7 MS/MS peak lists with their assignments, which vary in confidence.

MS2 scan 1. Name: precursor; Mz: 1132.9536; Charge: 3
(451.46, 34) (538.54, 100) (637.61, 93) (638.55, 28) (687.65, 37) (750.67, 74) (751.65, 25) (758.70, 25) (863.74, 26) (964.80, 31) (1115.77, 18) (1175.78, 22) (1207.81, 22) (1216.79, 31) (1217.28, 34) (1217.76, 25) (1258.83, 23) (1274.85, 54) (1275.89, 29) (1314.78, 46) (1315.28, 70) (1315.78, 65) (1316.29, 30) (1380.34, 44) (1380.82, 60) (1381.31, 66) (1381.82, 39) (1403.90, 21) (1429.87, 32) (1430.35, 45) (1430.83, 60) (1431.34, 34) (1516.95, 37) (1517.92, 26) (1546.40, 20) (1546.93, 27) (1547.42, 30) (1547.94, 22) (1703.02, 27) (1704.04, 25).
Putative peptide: [iTRAQ8plex]-GILVASDSGAVELWELDENETLIVSK[iTRAQ8plex] picked at isotope +1 (prob. 85%)
Cleavages seen: 14 of 25
Fragment matches: 451.46 y1; 538.54 y2; 637.61 y3; 638.55 y3 iso1; 687.65 b4; 750.67 y4; 751.65 y4 iso1; 758.70 b5; 863.74 y5; 964.80 y6; 1175.78 b10; 1207.81 y8; 1216.79 b20++; 1274.85 b11; 1275.89 b11 iso1; 1314.78 b22-H2O++; 1380.34 b23++; 1403.90 b12; 1429.87 b24++; 1516.95 b13; 1546.93 y11-H2O; 1703.02 b14; 1704.04 b14 iso1

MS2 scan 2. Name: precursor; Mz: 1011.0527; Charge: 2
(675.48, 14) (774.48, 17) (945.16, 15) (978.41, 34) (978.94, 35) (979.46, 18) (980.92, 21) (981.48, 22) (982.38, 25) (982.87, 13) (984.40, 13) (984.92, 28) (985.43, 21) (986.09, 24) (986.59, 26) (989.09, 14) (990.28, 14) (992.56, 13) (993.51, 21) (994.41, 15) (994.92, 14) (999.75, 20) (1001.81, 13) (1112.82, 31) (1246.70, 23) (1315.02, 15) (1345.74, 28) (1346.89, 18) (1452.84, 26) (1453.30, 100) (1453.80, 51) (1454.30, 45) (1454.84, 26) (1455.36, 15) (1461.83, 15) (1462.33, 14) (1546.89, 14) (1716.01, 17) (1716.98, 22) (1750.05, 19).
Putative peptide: [iTRAQ8plex]-GLTVVQTFQ[Deamidated]ELVEPR (prob. 10%); else [iTRAQ8plex]-GLTVVQTFQELVEPR picked at isotope +1 (prob. 10%); else [iTRAQ8plex]-GLTVVQ[Deamidated]TFQELVEPR (prob. 10%)
Fragment matches for the first candidate: 675.48 b4; 774.48 b5; 986.59 b7-NH3; 1546.89 y13; 1750.05 b13

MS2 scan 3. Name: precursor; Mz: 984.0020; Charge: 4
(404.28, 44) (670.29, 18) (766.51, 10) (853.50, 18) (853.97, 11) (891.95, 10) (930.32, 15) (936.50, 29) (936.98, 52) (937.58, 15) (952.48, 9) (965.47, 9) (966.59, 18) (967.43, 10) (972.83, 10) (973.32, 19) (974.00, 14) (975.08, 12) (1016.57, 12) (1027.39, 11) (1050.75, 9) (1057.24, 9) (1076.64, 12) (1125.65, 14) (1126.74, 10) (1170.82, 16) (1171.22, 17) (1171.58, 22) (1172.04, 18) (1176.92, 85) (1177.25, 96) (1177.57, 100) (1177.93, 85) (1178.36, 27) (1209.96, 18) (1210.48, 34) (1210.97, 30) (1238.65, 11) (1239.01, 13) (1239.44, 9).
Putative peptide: [iTRAQ8plex]-VPLVAPEDLRDDVIEN[Deamidated]APTAHTEEYSGEEK[iTRAQ8plex] (prob. 15%); else [iTRAQ8plex]-VPLVAPEDLRDDVIENAPTAHTEEYSGEEK[iTRAQ8plex] picked at isotope +1 (prob. 15%); else [iTRAQ8plex]-VPLVAPEDLR[Deamidated]DDVIENAPTAHTEEYSGEEK[iTRAQ8plex] (prob. 5%)
Fragment matches for the first candidate: 404.28 b1; 766.51 y4; 853.50 y5; 930.32 b23+++; 936.98 y22+++; 973.32 b24+++; 1016.57 y6; 1050.75 y25+++ or b26-H2O+++; 1076.64 b17++; 1125.65 b8; 1126.74 b8 iso1; 1177.57 y29+++; 1210.97 b20++; 1238.65 b9

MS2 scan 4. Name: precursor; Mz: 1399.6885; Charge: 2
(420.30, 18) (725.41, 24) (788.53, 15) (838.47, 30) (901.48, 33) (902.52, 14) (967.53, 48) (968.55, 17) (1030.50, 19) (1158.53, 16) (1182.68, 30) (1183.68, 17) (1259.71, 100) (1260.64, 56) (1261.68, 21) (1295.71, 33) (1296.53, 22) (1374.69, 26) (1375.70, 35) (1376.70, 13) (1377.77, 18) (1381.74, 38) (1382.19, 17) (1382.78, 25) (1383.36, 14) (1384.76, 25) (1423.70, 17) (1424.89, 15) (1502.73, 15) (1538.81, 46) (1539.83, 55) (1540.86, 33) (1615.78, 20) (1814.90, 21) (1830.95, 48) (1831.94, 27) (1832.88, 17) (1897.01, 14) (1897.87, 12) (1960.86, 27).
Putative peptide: [iTRAQ8plex]-DFSALESQLQDTQELLQEENR picked at isotope +1 (prob. 65%); else [iTRAQ8plex]-DFSALESQ[Deamidated]LQDTQELLQEENR (prob. 20%)
Fragment matches for the first candidate: 420.30 b1; 725.41 b4; 788.53 y6; 838.47 b5; 901.48 y7; 902.52 y7 iso1; 967.53 b6; 968.55 b6 iso1; 1030.50 y8; 1158.53 y9; 1182.68 b8; 1183.68 b8 iso1; 1259.71 y10; 1260.64 y10 iso1; 1295.71 b9; 1296.53 b9 iso1; 1374.69 y11; 1423.70 b10; 1424.89 b10 iso1; 1502.73 y12; 1538.81 b11; 1539.83 b11 iso1; 1615.78 y13; 1830.95 y15; 1831.94 y15 iso1; 1897.01 b14; 1897.87 b14 iso1

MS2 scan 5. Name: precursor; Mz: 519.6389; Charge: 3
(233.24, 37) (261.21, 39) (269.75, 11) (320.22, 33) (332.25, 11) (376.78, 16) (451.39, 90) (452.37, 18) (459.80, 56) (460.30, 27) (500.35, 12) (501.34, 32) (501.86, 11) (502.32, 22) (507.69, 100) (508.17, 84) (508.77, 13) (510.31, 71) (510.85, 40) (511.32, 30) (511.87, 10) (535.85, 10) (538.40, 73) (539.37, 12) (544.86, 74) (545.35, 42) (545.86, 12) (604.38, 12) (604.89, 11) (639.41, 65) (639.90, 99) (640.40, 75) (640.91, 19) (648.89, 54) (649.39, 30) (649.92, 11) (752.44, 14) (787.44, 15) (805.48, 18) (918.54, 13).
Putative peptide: FLASVSTVLTSK[iTRAQ8plex] (prob. 99%)
Cleavages seen: 6 of 11
Fragment matches: 233.24 a2; 261.21 b2; 269.75 y2++; 320.22 y3++; 332.25 b3; 376.78 y4++; 451.39 y1; 452.37 y1 iso1; 459.80 b9++; 500.35 b5-H2O; 510.31 b10++; 538.40 y2; 539.37 y2 iso1; 544.86 b11-H2O++; 604.38 y9-H2O++; 639.41 y3; 648.89 y10++; 752.44 y4; 787.44 b8-H2O; 805.48 b8; 918.54 b9

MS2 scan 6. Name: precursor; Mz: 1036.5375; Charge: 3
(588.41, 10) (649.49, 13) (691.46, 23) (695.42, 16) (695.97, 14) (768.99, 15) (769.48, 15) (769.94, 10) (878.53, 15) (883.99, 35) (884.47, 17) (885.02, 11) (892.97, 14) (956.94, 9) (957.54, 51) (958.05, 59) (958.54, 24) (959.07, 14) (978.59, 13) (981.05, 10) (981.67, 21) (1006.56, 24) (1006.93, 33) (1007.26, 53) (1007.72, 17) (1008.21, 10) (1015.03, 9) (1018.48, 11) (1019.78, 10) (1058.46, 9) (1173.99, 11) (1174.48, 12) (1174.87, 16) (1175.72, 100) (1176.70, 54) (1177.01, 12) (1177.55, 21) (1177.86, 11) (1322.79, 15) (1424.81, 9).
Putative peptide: [iTRAQ8plex]-AMALPSSGEGLAFFTFPSIDNPTK[iTRAQ8plex] picked at isotope +1 (prob. 85%)
Cleavages seen: 9 of 23
Fragment matches: 588.41 y8++; 649.49 y3; 691.46 b4; 695.42 b12++; 768.99 b13++; 878.53 y5; 883.99 b15-H2O++; 892.97 b15++; 957.54 b16-H2O++; 1015.03 b17++; 1058.46 b18++; 1175.72 y8; 1176.70 y8 iso1; 1322.79 y9

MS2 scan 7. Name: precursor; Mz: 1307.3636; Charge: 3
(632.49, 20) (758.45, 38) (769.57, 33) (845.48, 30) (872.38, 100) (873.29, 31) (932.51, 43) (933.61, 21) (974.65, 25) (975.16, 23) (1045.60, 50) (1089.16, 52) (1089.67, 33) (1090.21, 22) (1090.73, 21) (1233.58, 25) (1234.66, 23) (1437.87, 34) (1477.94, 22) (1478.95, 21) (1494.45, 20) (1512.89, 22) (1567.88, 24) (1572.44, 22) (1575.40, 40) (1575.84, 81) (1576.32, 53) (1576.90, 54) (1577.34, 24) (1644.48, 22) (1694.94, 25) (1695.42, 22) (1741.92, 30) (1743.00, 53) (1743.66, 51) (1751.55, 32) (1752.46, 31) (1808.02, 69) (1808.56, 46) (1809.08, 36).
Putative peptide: [iTRAQ8plex]-IITHPNFNGN[Deamidated]TLDNDIMLIK[iTRAQ8plex]LSSPATLNSR picked at isotope +1 (prob. 20%); else [iTRAQ8plex]-IITHPN[Deamidated]FNGNTLDNDIMLIK[iTRAQ8plex]LSSPATLNSR picked at isotope +1 (prob. 20%); else [iTRAQ8plex]-IITHPN[Deamidated]FN[Deamidated]GNTLDNDIMLIK[iTRAQ8plex]LSSPATLNSR (prob. 15%); else [iTRAQ8plex]-IITHPNFN[Deamidated]GN[Deamidated]TLDNDIMLIK[iTRAQ8plex]LSSPATLNSR (prob. 15%)
Fragment matches for the first candidate: 632.49 b3; 758.45 y7; 769.57 b4; 845.48 y8; 932.51 y9; 933.61 y9 iso1; 974.65 y15++; 1045.60 y10; 1089.16 y17++; 1437.87 b20++; 1477.94 y11; 1478.95 y11 iso1; 1494.45 b21++; 1572.44 b23-H2O++; 1575.84 y26++; 1644.48 y27++; 1694.94 y28++; 1743.00 b13; 1751.55 y29++

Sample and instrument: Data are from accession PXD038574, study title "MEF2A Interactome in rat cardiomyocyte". Derived from Rattus norvegicus. Conditions of this sample: strain: Sprague Dawley; material: primary neonatal cardiomyocytes; treatment: anti-Flag immunoprecipitation; medium: DMEM/F12 with 10% fetal bovine serum; mixed conditions: 3 Flag-MEF2A transfected and 3 non-transfected control IPs. Protease for the digest: trypsin. Data were collected with CID fragmentation on Orbitrap Fusion. MS2 resolution: low (0.5 m/z tolerance).